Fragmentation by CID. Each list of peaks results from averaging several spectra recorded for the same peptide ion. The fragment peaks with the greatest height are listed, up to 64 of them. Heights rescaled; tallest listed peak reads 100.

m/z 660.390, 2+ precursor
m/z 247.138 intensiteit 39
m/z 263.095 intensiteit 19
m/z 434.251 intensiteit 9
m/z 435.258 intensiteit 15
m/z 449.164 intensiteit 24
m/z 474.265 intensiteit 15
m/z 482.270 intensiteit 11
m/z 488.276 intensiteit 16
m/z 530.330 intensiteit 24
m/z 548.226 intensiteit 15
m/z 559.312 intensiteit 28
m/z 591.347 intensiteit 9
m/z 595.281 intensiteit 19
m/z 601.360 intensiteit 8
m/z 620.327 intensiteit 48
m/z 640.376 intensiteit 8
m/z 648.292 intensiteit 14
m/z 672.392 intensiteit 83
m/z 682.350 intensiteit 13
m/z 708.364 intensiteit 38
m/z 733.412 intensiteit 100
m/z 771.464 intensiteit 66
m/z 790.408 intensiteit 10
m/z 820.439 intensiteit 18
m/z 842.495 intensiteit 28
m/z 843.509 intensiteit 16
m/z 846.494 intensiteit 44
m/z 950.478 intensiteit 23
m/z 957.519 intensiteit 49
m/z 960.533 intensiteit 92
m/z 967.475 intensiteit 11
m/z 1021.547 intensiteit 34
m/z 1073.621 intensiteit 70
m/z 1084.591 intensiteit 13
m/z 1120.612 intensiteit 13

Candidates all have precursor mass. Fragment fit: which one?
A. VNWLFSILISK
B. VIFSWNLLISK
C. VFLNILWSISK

Final answer: C, VFLNILWSISK. Matched b and y ions stand at 0 for A, 1 for B and 8 for C.

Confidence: firm, 99%
Explained peaks: b2 (247.138); y4 (434.251); b4 (474.265); internal FLNI (488.276); y5 (620.327); y6 (733.412); y7 (846.494); y8 (960.533); y9 (1073.621)